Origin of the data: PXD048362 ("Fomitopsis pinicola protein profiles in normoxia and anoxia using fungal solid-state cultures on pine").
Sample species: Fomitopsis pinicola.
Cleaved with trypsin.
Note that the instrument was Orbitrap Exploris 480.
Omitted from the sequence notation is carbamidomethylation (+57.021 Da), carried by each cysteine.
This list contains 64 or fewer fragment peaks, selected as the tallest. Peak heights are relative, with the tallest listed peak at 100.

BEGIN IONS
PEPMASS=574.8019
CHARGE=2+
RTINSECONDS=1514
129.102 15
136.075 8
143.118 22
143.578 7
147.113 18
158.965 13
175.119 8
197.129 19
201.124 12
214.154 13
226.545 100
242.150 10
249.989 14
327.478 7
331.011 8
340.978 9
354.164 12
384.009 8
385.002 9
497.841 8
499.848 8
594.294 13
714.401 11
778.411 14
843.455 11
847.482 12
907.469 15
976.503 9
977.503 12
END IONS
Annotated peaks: 147.113 is y1; 594.294 is y5; 778.411 is y7; 907.469 is y8; 242.150 is b2; 129.102 is y1-H2O; 201.124 is y2-NH3; 843.455 is y8-CH4SO; 354.164 is b3-NH3; 214.154 is a2
Peptide call: QLEALQTM[Oxidation]AK, probable
Matched intensity: 31%; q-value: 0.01; Neutral mass: 1147.589 Da; Order taken from the database: Q1-L2, A4-L5, Q6-A9